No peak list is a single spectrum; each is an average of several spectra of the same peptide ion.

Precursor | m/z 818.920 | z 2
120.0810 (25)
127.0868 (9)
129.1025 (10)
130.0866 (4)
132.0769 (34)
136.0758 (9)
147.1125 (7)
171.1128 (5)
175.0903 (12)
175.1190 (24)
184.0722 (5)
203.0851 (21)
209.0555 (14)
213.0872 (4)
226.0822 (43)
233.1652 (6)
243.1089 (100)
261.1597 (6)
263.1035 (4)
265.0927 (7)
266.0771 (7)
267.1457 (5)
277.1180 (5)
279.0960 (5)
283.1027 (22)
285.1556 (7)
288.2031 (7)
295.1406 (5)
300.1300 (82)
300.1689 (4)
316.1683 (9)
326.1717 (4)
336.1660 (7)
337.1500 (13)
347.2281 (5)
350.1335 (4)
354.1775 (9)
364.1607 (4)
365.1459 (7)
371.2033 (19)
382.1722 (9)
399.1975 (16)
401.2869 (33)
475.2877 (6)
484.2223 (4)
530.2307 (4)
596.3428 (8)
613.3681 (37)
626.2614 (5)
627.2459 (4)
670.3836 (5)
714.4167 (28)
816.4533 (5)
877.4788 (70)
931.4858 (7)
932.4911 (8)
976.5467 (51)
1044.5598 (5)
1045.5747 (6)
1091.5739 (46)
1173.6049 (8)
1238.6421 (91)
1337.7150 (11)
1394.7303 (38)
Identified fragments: 243.1089 b2; 1238.6421 y10; 300.1300 b3; 877.4788 y7; 976.5467 y8; 1091.5739 y9; 226.0822 b2-NH3; 1394.7303 y12; 613.3681 y5; 401.2869 y3; 714.4167 y6; 120.0810 immonium F; 175.1190 y1; 283.1027 b3-NH3; 371.2033 a4; 399.1975 b4; 1337.7150 y11; 382.1722 b4-NH3; 136.0758 immonium Y; 596.3428 y5-NH3; 288.2031 y2; 285.1556 internal QGV; 263.1035 internal FD; 213.0872 internal PD; 326.1717 internal PDI
Assignment: NQGVFDVYTPDILR - almost certain
PTMs: none | Formula: C74H113N19O23 | Explained intensity: 73% | Bonds covered: 11 of 13 | Protein match: Formate acetyltransferase 1 (pflB, P09373) | Protein positions: 146-159 | Taxon: Escherichia coli | Order not shown by the fragments: N1-Q2, P10-D11

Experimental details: Sample origin: Escherichia coli. The fragments were produced by HCD.